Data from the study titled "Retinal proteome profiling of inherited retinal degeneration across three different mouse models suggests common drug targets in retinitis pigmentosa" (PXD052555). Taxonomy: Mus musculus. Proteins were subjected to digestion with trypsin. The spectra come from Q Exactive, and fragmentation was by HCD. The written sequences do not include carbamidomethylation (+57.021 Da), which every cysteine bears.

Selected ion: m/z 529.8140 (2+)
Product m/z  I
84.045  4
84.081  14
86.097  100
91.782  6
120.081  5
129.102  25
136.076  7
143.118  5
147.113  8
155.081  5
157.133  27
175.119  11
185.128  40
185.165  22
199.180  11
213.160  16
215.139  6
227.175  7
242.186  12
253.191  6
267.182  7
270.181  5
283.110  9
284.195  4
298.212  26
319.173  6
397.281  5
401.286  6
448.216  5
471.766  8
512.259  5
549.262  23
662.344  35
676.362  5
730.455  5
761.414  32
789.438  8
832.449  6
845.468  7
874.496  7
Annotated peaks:
ion	m/z
imm L/I	86.097
b2	185.128
y6	662.344
y7	761.414
a2	157.133
b3	298.212
y5	549.262
int IV-CO	185.165
int IV	213.160
int LI-CO	199.180
y1	175.119
int LI	227.175
y8	874.496
y3	319.173
int LT	215.139
y4	448.216
b4	397.281
imm E-H2O	84.045
Best hit: ALIVLTESGR 0.99
Elemental formula: C46H83N13O15
Precursor error: +0.3 ppm
Backbone bonds with an ion: 7 of 9
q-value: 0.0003
Source protein: Isoform M1 of Pyruvate kinase PKM (Pkm, P52480-2)
Species: Mus musculus
Precursor neutral mass: 1057.613 Da